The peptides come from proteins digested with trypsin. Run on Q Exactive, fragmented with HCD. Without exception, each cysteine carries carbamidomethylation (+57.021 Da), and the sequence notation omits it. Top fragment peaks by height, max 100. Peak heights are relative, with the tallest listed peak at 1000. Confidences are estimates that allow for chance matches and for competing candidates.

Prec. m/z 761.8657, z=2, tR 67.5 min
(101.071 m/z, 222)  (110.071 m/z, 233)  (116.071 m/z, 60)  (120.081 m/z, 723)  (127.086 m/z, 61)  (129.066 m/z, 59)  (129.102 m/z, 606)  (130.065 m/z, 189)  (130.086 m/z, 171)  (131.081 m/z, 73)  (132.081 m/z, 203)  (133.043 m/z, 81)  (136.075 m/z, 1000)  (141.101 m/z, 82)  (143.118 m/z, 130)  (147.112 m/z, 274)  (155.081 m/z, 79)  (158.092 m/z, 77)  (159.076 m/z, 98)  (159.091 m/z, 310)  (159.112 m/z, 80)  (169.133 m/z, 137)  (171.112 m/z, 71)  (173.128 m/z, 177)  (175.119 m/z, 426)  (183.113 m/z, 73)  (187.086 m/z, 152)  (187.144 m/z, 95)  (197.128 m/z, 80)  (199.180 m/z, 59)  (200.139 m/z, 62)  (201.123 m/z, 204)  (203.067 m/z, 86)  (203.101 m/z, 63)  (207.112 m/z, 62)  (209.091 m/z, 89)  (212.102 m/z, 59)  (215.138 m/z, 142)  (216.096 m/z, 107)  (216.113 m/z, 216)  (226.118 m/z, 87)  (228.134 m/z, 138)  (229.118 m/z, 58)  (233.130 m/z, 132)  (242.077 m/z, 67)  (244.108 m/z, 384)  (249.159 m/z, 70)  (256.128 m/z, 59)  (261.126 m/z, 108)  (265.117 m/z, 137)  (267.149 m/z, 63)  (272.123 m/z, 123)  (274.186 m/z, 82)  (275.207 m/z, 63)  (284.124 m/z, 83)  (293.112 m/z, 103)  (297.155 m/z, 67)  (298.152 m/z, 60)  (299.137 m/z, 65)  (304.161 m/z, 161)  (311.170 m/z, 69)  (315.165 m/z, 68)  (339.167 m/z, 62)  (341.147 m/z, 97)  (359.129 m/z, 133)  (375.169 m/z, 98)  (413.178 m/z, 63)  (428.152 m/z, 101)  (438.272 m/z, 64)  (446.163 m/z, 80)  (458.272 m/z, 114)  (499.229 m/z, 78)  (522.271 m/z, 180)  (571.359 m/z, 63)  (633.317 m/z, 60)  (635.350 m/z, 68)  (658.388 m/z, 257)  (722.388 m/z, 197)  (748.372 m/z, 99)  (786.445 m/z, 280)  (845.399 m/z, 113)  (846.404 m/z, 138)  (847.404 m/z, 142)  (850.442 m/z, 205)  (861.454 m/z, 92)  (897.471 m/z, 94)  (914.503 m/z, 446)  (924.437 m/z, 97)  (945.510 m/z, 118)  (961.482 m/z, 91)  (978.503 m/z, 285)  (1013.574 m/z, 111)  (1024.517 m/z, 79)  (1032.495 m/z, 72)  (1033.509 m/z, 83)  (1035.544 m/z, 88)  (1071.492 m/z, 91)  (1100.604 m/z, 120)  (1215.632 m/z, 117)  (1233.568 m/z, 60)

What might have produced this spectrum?
GWDSVQQSITM[Oxidation]VR
Chance of being right: 99%

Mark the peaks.
101.071  immonium Q
158.092  y1-NH3
159.091  immonium W
175.119  y1
216.113  a2
244.108  b2
274.186  y2
297.155  int. SVQ-H2O
315.165  int. SVQ
359.129  b3
428.152  b4-H2O
446.163  b4
458.272  y4-CH4SO
522.271  y4
571.359  y5-CH4SO
635.350  y5
658.388  y6-CH4SO
722.388  y6
786.445  y7-CH4SO
850.442  y7
914.503  y8-CH4SO
961.482  y8-NH3
978.503  y8
1013.574  y9-CH4SO
1100.604  y10-CH4SO
1215.632  y11-CH4SO

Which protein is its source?
Mast cell-expressed membrane protein 1 (MCEMP1, Q8IX19, Homo sapiens), residues 139 to 151.

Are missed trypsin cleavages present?
There are none.

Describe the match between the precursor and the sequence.
Referenced to the computed m/z of 761.8696, the error is -5.1 ppm.